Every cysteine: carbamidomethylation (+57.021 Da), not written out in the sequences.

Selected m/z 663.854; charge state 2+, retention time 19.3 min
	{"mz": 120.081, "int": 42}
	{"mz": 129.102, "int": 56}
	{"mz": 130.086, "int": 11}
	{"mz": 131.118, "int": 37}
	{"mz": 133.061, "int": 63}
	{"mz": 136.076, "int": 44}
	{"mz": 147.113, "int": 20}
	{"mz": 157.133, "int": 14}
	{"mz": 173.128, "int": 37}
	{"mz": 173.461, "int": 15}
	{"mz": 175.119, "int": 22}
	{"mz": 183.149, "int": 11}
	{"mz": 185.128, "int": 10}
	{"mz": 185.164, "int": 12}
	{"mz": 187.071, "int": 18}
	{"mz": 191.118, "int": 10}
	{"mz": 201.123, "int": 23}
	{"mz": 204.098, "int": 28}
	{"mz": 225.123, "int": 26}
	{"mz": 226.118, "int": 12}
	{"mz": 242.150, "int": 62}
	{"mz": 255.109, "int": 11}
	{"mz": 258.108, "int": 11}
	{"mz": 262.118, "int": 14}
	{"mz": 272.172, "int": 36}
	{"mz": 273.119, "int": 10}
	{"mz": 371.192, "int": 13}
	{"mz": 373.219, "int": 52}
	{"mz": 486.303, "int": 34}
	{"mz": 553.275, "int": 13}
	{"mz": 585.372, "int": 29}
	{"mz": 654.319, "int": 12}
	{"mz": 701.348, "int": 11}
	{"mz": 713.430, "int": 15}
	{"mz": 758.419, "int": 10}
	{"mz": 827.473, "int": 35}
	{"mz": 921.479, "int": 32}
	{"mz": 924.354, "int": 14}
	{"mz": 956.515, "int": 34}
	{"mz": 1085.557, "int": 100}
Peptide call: LQEENQVITPR
Assignment confidence: confident
Modifications: none
Explained intensity: 44%
Order not shown by the fragments: L1-Q2
Interpreted peaks: 1085.557 = y9+; 242.150 = b2+; 373.219 = y3+; 272.172 = y2+; 827.473 = y7+; 956.515 = y8+; 486.303 = y4+; 585.372 = y5+; 225.123 = b2-NH3+; 175.119 = y1+; 713.430 = y6+; 371.192 = b3+; 258.108 = int QE

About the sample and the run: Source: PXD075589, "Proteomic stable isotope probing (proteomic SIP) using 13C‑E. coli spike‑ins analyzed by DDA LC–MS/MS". Recorded for this sample: organism: mouse gut microbiome with Escherichia coli spike-in; material: feces peptides spiked with E. coli peptides; treatment: 13C-labeled E. coli peptide spike-in; dose: 2 atom% 13C. Cleaved with trypsin. Note that the data were acquired on Orbitrap Fusion with HCD fragmentation.